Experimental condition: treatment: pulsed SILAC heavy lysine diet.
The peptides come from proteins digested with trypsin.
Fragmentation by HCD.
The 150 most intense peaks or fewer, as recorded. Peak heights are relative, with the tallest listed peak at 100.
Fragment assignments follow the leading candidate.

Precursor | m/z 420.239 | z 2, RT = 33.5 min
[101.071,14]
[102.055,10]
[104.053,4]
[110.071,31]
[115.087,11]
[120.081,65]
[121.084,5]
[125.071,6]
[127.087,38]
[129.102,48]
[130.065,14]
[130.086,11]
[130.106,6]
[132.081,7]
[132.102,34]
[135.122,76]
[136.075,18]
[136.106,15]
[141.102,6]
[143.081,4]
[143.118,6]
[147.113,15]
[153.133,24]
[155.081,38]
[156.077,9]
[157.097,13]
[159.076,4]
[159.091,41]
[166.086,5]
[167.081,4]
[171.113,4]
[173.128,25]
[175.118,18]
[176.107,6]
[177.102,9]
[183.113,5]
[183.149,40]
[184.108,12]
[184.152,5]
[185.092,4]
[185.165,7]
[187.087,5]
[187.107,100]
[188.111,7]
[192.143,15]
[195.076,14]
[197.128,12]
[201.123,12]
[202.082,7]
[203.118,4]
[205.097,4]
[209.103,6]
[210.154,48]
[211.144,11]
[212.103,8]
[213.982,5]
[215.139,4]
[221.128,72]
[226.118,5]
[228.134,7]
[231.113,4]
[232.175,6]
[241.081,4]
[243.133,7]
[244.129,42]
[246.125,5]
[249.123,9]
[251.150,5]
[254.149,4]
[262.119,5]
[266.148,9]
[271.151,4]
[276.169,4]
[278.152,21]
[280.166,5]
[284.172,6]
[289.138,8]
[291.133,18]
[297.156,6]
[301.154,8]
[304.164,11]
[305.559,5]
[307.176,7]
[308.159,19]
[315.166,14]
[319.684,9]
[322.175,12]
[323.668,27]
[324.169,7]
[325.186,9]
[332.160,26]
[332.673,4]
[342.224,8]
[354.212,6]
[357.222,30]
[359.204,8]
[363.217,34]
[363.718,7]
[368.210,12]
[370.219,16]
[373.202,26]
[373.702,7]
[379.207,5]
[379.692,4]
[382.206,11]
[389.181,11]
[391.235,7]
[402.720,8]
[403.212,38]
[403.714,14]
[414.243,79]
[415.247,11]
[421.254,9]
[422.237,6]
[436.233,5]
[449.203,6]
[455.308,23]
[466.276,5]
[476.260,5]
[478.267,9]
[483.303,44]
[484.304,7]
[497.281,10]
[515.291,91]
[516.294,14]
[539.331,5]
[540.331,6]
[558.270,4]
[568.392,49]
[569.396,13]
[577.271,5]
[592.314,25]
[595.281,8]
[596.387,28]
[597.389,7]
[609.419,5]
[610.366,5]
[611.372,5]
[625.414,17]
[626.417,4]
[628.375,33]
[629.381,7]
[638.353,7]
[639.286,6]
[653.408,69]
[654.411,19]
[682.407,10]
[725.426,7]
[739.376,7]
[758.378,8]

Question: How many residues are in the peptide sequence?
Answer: It contains 8 residues.

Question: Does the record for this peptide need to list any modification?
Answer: Yes (a heavy SILAC label on K8).

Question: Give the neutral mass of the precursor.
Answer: Subtract 1.00728 from the m/z and multiply the result by 2: 838.463 Da.

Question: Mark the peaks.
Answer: 120.081 (imm(F)) | 121.084 (imm(F) M+1) | 135.122 (y1-H2O) | 136.106 (y1-NH3) | 153.133 (y1) | 184.108 (a2) | 192.143 (y2-H2O) | 195.076 (b2-NH3) | 210.154 (y2) | 212.103 (b2) | 262.119 (internal GFG) | 307.176 (b3-H2O) | 308.159 (b3-NH3) | 325.186 (b3) | 354.212 (y7-H2O^2+) | 357.222 (y3) | 363.217 (y7^2+) | 363.718 (y7^2+ M+1) | 414.243 (y4) | 415.247 (y4 M+1) | 497.281 (y5-H2O) | 515.291 (y5) | 516.294 (y5 M+1) | 610.366 (y6-H2O) | 628.375 (y6) | 629.381 (y6 M+1) | 725.426 (y7)

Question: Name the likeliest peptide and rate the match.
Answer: {"NPITGFGK[Label:13C(6)]": 0.99}

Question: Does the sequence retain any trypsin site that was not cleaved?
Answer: None.

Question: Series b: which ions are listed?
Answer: b2 and b3.

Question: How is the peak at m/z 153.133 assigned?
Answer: At m/z 153.133: y1, corresponding to the last residue (K), charge 1+.